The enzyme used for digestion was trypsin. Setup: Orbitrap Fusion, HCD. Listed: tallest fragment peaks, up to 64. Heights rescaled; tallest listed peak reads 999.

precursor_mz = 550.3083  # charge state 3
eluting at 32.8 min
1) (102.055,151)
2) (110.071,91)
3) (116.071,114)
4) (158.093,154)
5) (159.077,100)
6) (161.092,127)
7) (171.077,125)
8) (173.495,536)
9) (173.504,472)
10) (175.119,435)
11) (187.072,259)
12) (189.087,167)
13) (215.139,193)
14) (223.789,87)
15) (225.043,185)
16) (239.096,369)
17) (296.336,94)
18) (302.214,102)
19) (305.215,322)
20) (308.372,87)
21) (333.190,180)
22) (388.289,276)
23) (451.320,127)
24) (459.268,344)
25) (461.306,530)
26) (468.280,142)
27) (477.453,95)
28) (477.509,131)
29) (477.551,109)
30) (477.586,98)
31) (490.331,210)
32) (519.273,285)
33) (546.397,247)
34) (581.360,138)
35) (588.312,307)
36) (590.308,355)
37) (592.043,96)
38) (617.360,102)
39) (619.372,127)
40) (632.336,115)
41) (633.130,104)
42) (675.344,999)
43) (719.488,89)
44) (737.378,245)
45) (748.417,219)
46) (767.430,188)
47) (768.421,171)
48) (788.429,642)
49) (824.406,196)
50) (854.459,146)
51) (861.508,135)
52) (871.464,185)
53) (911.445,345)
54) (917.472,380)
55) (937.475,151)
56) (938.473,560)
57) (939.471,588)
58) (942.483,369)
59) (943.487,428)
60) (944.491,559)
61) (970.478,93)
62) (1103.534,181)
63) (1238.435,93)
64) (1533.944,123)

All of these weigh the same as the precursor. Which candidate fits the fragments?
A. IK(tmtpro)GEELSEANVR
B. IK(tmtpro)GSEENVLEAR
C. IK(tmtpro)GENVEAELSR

Best fit: A
Matched b and y ions stand at 11 for A, 5 for B and 6 for C.

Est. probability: 99%
Ions assigned: 102.055 imm. E, 158.093 y1-NH3, 175.119 y1, 302.214 b3^2, 305.215 whole tag, 459.268 y4, 546.397 b2, 588.312 y5, 619.372 internal-K(tmtpro)GE, 675.344 y6, 748.417 internal-K(tmtpro)GEE, 768.421 y11^2, 788.429 y7, 861.508 b5, 917.472 y8, 1103.534 y10